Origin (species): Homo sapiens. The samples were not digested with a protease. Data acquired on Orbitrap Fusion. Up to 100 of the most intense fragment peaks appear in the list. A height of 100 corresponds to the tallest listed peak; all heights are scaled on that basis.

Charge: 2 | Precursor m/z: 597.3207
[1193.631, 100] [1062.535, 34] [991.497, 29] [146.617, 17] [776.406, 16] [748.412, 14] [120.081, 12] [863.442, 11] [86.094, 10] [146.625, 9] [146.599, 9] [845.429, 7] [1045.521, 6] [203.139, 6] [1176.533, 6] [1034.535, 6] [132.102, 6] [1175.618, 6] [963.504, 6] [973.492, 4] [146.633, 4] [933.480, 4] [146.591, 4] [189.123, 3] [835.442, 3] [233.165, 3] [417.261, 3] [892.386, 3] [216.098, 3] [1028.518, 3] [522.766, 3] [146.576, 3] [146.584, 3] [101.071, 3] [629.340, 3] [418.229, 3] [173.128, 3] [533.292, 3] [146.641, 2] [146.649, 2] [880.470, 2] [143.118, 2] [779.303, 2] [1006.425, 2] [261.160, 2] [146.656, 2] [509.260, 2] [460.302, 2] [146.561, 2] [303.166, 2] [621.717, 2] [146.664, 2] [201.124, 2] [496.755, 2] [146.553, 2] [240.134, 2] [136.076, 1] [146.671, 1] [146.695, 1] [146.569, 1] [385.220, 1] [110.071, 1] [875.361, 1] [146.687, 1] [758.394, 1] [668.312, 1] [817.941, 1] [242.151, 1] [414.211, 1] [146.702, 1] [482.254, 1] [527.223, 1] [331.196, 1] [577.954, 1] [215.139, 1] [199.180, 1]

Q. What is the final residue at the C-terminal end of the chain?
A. The residue is leucine or isoleucine (L/I).

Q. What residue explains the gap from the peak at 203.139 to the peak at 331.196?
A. Measured gap 128.057 versus residue mass 128.059: a match to glutamine (Q).

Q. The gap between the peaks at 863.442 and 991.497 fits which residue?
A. The step is 128.055; glutamine (Q) has residue mass 128.059 and matches it.

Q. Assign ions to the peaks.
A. 86.094 -> imm(L/I), 101.071 -> imm(Q), 120.081 -> imm(F), 132.102 -> y1, 203.139 -> y2, 233.165 -> a2, 261.160 -> b2, 331.196 -> y3, 385.220 -> internal LRD, 417.261 -> b3, 418.229 -> y4, 522.766 -> b9-18(2+), 629.340 -> b5, 748.412 -> a6, 758.394 -> b6-18, 776.406 -> b6, 835.442 -> a7, 845.429 -> b7-18, 863.442 -> b7, 933.480 -> y8, 963.504 -> a8, 973.492 -> b8-18, 991.497 -> b8, 1034.535 -> a9, 1062.535 -> b9, 1193.631 -> p

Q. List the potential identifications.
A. FLRDPFSQAL
Chance of being right: 0.99
Next best: none

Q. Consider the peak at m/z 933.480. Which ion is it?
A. At m/z 933.480: y8, corresponding to the last 8 residues (RDPFSQAL), charge 1+.

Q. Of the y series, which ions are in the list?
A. y1, y2, y3, y4 and y8.